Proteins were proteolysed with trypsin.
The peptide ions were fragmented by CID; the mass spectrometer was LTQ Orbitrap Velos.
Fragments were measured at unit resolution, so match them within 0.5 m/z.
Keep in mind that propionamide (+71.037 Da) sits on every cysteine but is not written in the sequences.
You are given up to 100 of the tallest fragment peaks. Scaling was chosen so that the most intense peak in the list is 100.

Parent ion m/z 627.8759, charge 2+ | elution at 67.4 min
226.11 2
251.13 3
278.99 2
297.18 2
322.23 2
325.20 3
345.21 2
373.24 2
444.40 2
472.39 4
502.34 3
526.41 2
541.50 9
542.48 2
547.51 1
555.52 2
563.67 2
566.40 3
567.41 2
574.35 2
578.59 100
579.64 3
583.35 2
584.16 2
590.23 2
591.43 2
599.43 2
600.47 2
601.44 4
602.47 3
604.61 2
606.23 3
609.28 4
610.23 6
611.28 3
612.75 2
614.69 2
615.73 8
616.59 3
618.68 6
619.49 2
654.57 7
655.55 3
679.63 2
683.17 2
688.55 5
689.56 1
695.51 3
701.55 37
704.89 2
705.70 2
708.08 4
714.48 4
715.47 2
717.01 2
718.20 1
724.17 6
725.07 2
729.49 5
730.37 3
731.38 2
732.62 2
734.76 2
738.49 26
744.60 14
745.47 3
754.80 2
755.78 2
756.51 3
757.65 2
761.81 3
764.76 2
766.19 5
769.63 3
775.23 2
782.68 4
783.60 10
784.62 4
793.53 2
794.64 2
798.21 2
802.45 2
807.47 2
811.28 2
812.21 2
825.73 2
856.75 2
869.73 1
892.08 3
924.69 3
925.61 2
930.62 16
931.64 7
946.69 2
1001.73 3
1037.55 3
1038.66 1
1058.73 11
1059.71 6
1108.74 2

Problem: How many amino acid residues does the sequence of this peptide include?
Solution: It contains 12 residues.

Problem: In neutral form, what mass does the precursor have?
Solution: 1253.737 Da, calculated as (m/z − 1.00728) × 2.

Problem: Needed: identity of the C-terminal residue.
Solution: Lysine, K.

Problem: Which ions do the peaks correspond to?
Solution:
y11++ 578.59
y8 930.62
y10 1058.73
y7 783.60
y5 541.50
y6 654.57
y8 iso1 931.64
y10 iso1 1059.71
b6 601.44
y7 iso1 784.62
b7 714.48
b5 472.39
b9 924.69
b4 325.20
y9 1001.73
y6 iso1 655.55
b9 iso1 925.61
b8-H2O 793.53
b6-H2O 583.35
b11 1108.74
y5 iso1 542.48

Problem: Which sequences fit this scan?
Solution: VPGAFEIPLLAK (confident)

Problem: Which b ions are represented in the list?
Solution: b4, b5, b6, b7, b9 and b11.

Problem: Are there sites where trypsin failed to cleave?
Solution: Zero missed sites.

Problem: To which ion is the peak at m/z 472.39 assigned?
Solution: The peak at m/z 472.39 is assigned to b5, which represents the first 5 residues (VPGAF), charge 1+.